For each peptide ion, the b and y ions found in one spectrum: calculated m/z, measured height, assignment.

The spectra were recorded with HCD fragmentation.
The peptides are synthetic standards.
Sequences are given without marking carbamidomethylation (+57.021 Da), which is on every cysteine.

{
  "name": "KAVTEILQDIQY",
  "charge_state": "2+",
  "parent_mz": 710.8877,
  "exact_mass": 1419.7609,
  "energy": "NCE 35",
  "mz": [182.081,200.139,299.208,310.140,321.695,378.237,400.255,423.224,442.266,499.779,529.298,642.382,755.466,883.525,998.552,1111.636,1239.694],
  "rel": [30,3,17,29,1,5,8,2,7,6,25,71,50,20,100,21,2],
  "ion": ["y1","b2","b3","y2","b6^2","b7^2","b4","y3","b8^2","b9^2","b5","b6","b7","b8","b9","b10","b11"]
}

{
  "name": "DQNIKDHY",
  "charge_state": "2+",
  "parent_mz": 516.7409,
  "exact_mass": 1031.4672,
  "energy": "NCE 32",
  "mz": [182.081,244.093,319.140,338.177,358.136,395.198,426.204,434.167,459.227,562.262,675.346,714.342,789.389,851.401],
  "rel": [33,100,58,5,42,20,18,48,24,73,42,13,96,17],
  "ion": ["y1","b2","y2","y5^2","b3","y6^2","b7^2","y3","y7^2","y4","y5","b6","y6","b7"]
}

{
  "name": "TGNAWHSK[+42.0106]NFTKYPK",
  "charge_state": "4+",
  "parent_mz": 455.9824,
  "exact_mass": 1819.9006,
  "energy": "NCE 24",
  "mz": [147.113,159.076,244.166,273.119,392.224,407.229,431.231,493.258,516.937,519.741,535.324,554.951,558.939,573.958,577.814,636.372,646.343,739.383,774.902,783.440,837.905,897.483],
  "rel": [3,18,9,3,1,5,3,10,20,1,4,42,9,100,12,5,18,18,12,2,1,3],
  "ion": ["y1","b2","y2","b3","y6^2","y3","y10^3","y11^3","y12^3","b9^2","y4","y13^3","b14^3","y14^3","y9^2","y5","y10^2","y11^2","y12^2","y6","b14^2","y7"]
}